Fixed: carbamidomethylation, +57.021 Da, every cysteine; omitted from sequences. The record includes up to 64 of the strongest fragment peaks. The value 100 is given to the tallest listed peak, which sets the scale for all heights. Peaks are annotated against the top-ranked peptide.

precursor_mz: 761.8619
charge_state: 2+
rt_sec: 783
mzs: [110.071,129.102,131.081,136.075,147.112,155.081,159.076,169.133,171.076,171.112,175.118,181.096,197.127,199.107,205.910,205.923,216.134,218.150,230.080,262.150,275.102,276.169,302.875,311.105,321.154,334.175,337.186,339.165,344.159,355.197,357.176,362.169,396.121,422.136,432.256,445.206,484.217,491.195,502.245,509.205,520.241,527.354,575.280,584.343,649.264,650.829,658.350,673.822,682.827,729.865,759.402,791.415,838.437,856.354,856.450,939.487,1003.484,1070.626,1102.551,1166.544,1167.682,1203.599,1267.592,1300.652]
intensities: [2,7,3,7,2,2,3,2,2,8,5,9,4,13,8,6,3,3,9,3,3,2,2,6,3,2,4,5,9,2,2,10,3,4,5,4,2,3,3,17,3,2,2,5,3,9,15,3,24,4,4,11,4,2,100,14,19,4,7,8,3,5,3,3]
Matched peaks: {"131.081": "a2", "136.075": "Imm-Y", "159.076": "b2", "171.112": "internal-AV", "175.118": "y1", "181.096": "internal-PT-H2O", "199.107": "internal-PT", "262.150": "y2", "311.105": "internal-YM(ox)", "339.165": "b4-H2O", "344.159": "internal-PTY-H2O", "357.176": "b4", "362.169": "internal-PTY", "432.256": "y4", "502.245": "y9^2+", "509.205": "internal-PTYM(ox)", "520.241": "b5", "649.264": "b6-H2O", "650.829": "y12-CH4SO^2+", "658.350": "y6", "673.822": "y12-H2O^2+", "682.827": "y12^2+", "729.865": "p-CH4SO^2+", "759.402": "y7", "838.437": "y8-H2O", "856.450": "y8", "939.487": "y9-CH4SO", "1003.484": "y9", "1102.551": "y10-CH4SO", "1166.544": "y10", "1203.599": "y11-CH4SO", "1267.592": "y11", "1300.652": "y12-CH4SO"}
Ranked matches:
  SAPTYM(ox)PTPEAVSR: high
PTMs: oxidation on M6
Share of listed intensity explained: 75%
Protein's organism: Mus musculus
Neutral mass: 1521.709 Da
Cleavage: one end was not made by the enzyme
Residues the ladder does not order: S1-A2, P9-E10, A11-V12

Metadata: Source organism: Mus musculus. Sample details: genotype: wild type; treatment: anti-MCCA antibody pull-down. The protease used was trypsin. Which instrument and fragmentation? Q Exactive and HCD.